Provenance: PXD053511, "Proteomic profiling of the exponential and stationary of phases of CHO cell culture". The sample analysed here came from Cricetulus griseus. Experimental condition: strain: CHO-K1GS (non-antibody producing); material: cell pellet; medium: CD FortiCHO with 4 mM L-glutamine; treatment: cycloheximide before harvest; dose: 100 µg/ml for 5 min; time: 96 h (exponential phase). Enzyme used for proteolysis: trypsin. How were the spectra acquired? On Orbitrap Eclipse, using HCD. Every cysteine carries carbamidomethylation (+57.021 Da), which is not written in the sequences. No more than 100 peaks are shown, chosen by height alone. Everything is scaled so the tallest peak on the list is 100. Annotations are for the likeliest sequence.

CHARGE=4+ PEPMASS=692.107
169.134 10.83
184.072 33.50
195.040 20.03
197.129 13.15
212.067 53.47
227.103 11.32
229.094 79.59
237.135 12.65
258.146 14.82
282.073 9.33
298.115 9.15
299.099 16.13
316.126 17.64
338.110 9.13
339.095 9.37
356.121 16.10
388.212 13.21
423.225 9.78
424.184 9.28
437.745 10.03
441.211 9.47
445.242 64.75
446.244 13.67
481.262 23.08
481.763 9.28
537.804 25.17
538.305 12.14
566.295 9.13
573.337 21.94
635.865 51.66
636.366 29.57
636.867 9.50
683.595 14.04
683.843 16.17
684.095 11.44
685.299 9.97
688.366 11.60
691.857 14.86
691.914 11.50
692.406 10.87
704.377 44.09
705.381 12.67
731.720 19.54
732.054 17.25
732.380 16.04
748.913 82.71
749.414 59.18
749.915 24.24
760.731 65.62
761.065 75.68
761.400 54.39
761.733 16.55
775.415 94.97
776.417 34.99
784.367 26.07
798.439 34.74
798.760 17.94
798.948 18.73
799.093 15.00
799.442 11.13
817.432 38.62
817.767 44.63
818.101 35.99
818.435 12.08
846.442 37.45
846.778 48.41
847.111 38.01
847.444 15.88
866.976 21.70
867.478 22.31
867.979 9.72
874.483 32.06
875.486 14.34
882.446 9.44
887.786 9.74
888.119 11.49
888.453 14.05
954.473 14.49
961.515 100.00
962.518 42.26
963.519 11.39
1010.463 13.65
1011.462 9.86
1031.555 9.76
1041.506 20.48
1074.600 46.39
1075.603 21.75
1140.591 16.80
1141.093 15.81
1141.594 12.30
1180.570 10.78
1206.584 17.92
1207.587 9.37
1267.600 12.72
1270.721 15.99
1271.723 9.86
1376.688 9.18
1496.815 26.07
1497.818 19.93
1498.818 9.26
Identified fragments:
mz,ion
169.134,int VP-CO
197.129,int VP
212.067,b2-NH3
227.103,int PE
229.094,b2
237.135,int HV
258.146,int SGL
298.115,b3-H2O
299.099,b3-NH3
316.126,b3
356.121,b4-NH3
388.212,y7++
423.225,int VPEP
437.745,y8++
445.242,y4
446.244,y4 13C
481.262,y9++
481.763,y9++ 13C
537.804,y10++
538.305,y10++ 13C
573.337,y5
635.865,y12++
636.366,y12++ 13C
636.867,y12++ 13C2
704.377,y6
705.381,y6 13C
731.720,y20+++
732.054,y20+++ 13C
748.913,y14++
749.414,y14++ 13C
749.915,y14++ 13C2
760.731,y21+++
761.065,y21+++ 13C
761.400,y21+++ 13C2
761.733,y21+++ 13C3
775.415,y7
776.417,y7 13C
798.439,y15++
798.948,y15++ 13C
817.432,y23+++
817.767,y23+++ 13C
818.101,y23+++ 13C2
818.435,y23+++ 13C3
846.442,y24+++
846.778,y24+++ 13C
847.111,y24+++ 13C2
847.444,y24+++ 13C3
866.976,y16++
867.478,y16++ 13C
867.979,y16++ 13C2
874.483,y8
875.486,y8 13C
961.515,y9
962.518,y9 13C
963.519,y9 13C2
1031.555,y19++
1074.600,y10
1075.603,y10 13C
1140.591,y21++
1141.093,y21++ 13C
1141.594,y21++ 13C2
1270.721,y12
1271.723,y12 13C
1496.815,y14
1497.818,y14 13C
1498.818,y14 13C2
Possible sequences: {"NNSGLSMESIHVPEPVISVAMKPSNK": "confident"}
Modified residues: none; Molecular formula: C118H197N33O39S2; Matched intensity: 81%; Bonds covered: 16 of 25; Protein: Elongation factor G, mitochondrial (Gfm1, G3I518); Protein's organism: Cricetulus griseus; Observed mass: 2764.399 Da; Order taken from the database: G4-L5, E8-I10, P13-E14, P15-V16, P23-K26